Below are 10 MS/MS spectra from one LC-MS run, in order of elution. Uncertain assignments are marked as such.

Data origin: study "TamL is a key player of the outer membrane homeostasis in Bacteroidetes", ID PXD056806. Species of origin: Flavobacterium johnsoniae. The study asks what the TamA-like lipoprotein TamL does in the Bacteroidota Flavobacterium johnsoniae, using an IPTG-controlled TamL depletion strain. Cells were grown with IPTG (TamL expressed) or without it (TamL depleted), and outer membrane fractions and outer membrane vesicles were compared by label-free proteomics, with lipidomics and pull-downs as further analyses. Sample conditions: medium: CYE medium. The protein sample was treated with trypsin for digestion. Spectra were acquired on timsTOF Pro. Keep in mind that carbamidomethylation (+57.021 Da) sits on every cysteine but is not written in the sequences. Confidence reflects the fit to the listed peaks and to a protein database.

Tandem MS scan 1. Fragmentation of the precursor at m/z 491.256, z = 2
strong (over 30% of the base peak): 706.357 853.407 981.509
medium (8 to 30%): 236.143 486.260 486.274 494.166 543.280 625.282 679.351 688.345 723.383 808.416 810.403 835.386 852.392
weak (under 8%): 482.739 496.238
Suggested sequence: LRTDGYEK (98%)
Matched intensity: 31% | Backbone bonds with an ion: 4 of 7 | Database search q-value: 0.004 | Neutral mass: 980.497 Da | Residues whose order the peaks leave open: L1-D4
What each peak is: 496.238 [y4+], 486.274 [b4+], 543.280 [b5+], 706.357 [b6+], 835.386 [b7+], 688.345 [b6-H2O+], 482.739 [p-NH3++]

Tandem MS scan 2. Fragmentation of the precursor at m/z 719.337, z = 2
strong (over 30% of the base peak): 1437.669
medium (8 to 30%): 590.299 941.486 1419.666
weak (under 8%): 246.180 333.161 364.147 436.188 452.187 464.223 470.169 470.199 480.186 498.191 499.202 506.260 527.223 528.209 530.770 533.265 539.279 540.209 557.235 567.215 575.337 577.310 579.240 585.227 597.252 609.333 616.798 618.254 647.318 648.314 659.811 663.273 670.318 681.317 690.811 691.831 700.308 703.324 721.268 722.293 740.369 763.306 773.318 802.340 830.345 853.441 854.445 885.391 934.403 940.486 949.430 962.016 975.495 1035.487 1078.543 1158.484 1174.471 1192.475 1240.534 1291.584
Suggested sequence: GSDTHSLMFTDVK (90%)
Matched intensity: 55% | Backbone bonds with an ion: 8 of 12 | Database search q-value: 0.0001 | Neutral mass: 1436.659 Da | Residues whose order the peaks leave open: G1-S2, D3-T4, F9-D11
What each peak is: 246.180 [y2+], 609.333 [y5+], 740.369 [y6+], 853.441 [y7+], 940.486 [y8+], 539.279 [y9++], 647.318 [y11++], 498.191 [b5+], 585.227 [b6+], 1192.475 [b11+], 1291.584 [b12+], 530.770 [y9-NH3++], 480.186 [b5-H2O+], 567.215 [b6-H2O+], 1174.471 [b11-H2O+], 470.199 [a5+], 557.235 [a6+], 1437.669 [p+]

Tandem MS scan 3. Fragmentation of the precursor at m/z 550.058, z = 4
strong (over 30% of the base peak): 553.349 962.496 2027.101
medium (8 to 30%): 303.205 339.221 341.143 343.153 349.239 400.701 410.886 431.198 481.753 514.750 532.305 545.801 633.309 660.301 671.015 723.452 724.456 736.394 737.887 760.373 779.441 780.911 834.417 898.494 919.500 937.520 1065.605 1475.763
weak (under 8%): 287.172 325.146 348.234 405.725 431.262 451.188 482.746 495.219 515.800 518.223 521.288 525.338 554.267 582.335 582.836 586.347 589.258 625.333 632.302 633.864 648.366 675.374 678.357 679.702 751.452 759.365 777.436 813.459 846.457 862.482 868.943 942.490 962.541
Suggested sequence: GISVRPLPETGKPEGFTGAVGK (90%)
Matched intensity: 35% | Backbone bonds with an ion: 8 of 21 | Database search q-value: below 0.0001 | Neutral mass: 2196.203 Da | Residues whose order the peaks leave open: G1-I2, S3-L7, P8-G11, P13-E14, G15-F16, G18-A19, V20-K22
What each peak is: 303.205 [y3+], 431.262 [y5+], 532.305 [y6+], 736.394 [y8+], 962.496 [y10+], 481.753 [y10++], 545.801 [y11++], 737.887 [y15++], 2027.101 [y20+], 723.452 [b7+], 287.172 [int TGK]

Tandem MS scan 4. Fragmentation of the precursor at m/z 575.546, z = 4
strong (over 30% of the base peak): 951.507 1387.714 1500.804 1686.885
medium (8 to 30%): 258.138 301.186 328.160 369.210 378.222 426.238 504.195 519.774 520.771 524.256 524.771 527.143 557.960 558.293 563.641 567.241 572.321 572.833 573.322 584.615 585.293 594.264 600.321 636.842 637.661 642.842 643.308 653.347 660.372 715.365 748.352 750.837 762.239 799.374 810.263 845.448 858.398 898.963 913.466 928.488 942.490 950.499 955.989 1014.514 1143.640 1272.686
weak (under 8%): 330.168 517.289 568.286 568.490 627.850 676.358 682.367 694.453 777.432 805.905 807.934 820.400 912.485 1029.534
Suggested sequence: GDINNVWLDEGKRPFWAGPK (90%)
Matched intensity: 39% | Backbone bonds with an ion: 9 of 19 | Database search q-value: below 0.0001 | Neutral mass: 2298.155 Da | Residues whose order the peaks leave open: G1-N4, N5-V6, G11-F15, G18-K20
What each peak is: 301.186 [y3+], 558.293 [y5+], 1143.640 [y10+], 572.321 [y10++], 1272.686 [y11+], 636.842 [y11++], 1387.714 [y12+], 1500.804 [y13+], 1686.885 [y14+], 950.499 [y16++], 799.374 [b7+], 643.308 [b16+++], 627.850 [y11-H2O++], 328.160 [int NNV]

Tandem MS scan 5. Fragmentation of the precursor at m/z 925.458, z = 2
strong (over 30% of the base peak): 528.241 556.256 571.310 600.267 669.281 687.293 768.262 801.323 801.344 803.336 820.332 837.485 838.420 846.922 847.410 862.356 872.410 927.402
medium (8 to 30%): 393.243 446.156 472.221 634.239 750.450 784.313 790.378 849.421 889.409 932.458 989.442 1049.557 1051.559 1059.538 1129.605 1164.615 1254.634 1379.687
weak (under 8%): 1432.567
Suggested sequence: ASSPQESNPDSPFIFVK (90%)
Matched intensity: 30% | Backbone bonds with an ion: 7 of 16 | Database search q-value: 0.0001 | Neutral mass: 1848.901 Da | Residues whose order the peaks leave open: A1-Q5, P9-D10, P12-I14, F15-K17
What each peak is: 393.243 [y3+], 750.450 [y6+], 837.485 [y7+], 1049.557 [y9+], 1379.687 [y12+], 600.267 [b6+], 687.293 [b7+], 801.344 [b8+], 669.281 [b7-H2O+], 784.313 [b8-NH3+]

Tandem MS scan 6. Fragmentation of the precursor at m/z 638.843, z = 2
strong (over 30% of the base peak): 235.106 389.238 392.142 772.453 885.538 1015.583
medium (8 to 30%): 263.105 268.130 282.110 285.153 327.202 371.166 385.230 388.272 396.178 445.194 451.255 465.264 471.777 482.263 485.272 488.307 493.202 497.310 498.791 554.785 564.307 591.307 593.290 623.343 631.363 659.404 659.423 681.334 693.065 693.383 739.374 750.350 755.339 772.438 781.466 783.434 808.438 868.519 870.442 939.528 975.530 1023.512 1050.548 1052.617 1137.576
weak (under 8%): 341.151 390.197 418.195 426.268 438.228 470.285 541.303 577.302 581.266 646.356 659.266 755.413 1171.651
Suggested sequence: DFELNGLVLEK (99%)
Matched intensity: 45% | Backbone bonds with an ion: 5 of 10 | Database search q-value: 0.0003 | Neutral mass: 1275.671 Da | Residues whose order the peaks leave open: D1-F2, N5-L7, L9-K11
What each peak is: 389.238 [y3+], 488.307 [y4+], 772.453 [y7+], 885.538 [y8+], 263.105 [b2+], 392.142 [b3+], 868.519 [y8-NH3+], 498.791 [y9-H2O++], 659.266 [b6-NH3+], 870.442 [b8-H2O+], 235.106 [a2+], 285.153 [int LNG]

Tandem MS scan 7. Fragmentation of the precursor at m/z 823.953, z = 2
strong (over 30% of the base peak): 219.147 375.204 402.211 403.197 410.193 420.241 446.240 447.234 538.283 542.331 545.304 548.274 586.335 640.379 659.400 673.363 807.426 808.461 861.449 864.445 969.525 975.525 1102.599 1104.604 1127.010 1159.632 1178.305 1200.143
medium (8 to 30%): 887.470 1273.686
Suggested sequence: FVQAVQIAEIEPFR (90%)
Matched intensity: 27% | Backbone bonds with an ion: 6 of 13 | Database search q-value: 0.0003 | Neutral mass: 1645.891 Da | Residues whose order the peaks leave open: F1-Q3, A8-I10, E11-R14
What each peak is: 548.274 [y4+], 861.449 [y7+], 1102.599 [y9+], 375.204 [b3+], 446.240 [b4+], 545.304 [b5+], 673.363 [b6+], 402.211 [y3-NH3+], 219.147 [a2+]

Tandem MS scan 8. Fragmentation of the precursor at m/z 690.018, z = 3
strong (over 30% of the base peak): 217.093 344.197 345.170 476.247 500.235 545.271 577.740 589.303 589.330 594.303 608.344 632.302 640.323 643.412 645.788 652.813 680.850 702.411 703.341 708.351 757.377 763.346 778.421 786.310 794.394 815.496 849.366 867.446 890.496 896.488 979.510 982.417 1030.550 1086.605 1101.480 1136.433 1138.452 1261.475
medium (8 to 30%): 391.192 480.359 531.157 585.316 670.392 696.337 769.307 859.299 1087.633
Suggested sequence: DVINYFDDGDVLILNNTK (90%)
Matched intensity: 27% | Backbone bonds with an ion: 5 of 17 | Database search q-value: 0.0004 | Neutral mass: 2067.032 Da | Residues whose order the peaks leave open: D1-D8, G9-V11, N15-K18
What each peak is: 476.247 [y4+], 589.330 [y5+], 702.411 [y6+], 815.496 [y7+], 1086.605 [y10+], 982.417 [b8+], 344.197 [y3-H2O+], 345.170 [y3-NH3+], 849.366 [b7-H2O+], 1136.433 [b10-H2O+]

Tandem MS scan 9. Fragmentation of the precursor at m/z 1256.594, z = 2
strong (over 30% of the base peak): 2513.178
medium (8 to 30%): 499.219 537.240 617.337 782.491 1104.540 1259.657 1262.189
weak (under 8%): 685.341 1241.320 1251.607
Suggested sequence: LFGYFENFKDFFPNENNELK (60%)
Neutral mass: 2511.173 Da
What each peak is: 617.337 [y5+], 1104.540 [y9+], 1251.607 [y10+]

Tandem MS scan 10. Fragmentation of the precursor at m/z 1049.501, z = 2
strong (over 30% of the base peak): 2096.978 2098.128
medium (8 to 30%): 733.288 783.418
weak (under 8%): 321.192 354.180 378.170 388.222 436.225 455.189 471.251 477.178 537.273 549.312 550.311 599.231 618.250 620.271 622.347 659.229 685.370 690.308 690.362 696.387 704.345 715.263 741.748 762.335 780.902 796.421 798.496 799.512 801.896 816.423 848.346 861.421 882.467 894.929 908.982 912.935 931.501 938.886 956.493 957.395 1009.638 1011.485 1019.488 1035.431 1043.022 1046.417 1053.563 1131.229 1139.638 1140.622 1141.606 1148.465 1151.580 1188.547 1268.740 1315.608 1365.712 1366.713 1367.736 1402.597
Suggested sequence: YQYYDPESGLVSFINFR (99%)
Matched intensity: 20% | Backbone bonds with an ion: 10 of 16 | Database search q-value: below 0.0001 | Neutral mass: 2096.987 Da | Residues whose order the peaks leave open: Y1-Y3, P6-E7, G9-L10, N15-R17
What each peak is: 436.225 [y3+], 549.312 [y4+], 696.387 [y5+], 783.418 [y6+], 882.467 [y7+], 1139.638 [y10+], 1365.712 [y12+], 455.189 [b3+], 618.250 [b4+], 733.288 [b5+], 1046.417 [b8+], 1315.608 [b11+], 1402.597 [b12+], 894.929 [y15-H2O++], 715.263 [b5-H2O+]